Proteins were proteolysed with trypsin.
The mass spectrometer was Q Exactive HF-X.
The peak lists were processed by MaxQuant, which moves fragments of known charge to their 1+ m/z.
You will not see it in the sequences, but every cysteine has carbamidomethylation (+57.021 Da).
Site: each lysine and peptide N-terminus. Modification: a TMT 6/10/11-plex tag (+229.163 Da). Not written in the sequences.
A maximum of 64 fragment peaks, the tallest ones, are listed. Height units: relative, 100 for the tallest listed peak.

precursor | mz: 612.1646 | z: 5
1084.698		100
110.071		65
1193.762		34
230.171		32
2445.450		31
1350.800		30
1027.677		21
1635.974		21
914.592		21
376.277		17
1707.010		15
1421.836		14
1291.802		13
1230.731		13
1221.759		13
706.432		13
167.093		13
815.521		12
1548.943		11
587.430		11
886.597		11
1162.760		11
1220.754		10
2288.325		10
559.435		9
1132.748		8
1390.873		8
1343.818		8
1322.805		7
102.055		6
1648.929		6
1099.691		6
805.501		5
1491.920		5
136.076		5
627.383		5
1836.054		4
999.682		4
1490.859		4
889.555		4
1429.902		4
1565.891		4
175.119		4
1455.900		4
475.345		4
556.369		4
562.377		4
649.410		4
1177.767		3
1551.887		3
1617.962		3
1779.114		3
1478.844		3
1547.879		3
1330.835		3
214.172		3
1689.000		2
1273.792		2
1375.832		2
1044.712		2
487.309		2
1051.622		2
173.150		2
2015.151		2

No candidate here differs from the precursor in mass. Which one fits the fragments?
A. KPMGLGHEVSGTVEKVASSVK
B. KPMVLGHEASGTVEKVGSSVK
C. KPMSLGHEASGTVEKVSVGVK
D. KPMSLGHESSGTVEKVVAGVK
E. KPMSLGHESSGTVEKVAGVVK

(B)

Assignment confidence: high, 99%
Peaks accounted for: 102.055 [imm(E)] | 110.071 [imm(H)] | 230.171 [intact tag] | 376.277 [y(1)+] | 475.345 [y(2)+] | 487.309 [EK internal] | 559.435 [a(1)+] | 562.377 [y(3)+] | 587.430 [b(1)+] | 649.410 [y(4)+] | 706.432 [y(5)+] | 805.501 [y(6)+] | 815.521 [b(3)+] | 886.597 [a(4)+] | 914.592 [b(4)+] | 999.682 [a(5)+] | 1027.677 [b(5)+] | 1084.698 [b(6)+] | 1162.760 [y(7)+] | 1193.762 [a(7)+] | 1221.759 [b(7)+] | 1273.792 [y(8)-H2O+] | 1291.802 [y(8)+] | 1322.805 [a(8)+] | 1350.800 [b(8)+] | 1390.873 [y(9)+] | 1421.836 [b(9)+] | 1490.859 [b(10)-H2O+] | 1491.920 [y(10)+] | 1547.879 [b(11)-H2O+] | 1548.943 [y(11)+] | 1565.891 [b(11)+] | 1617.962 [y(12)-H2O+] | 1635.974 [y(12)+] | 1648.929 [b(12)-H2O+] | 1689.000 [y(13)-H2O+] | 1707.010 [y(13)+] | 1836.054 [y(14)+]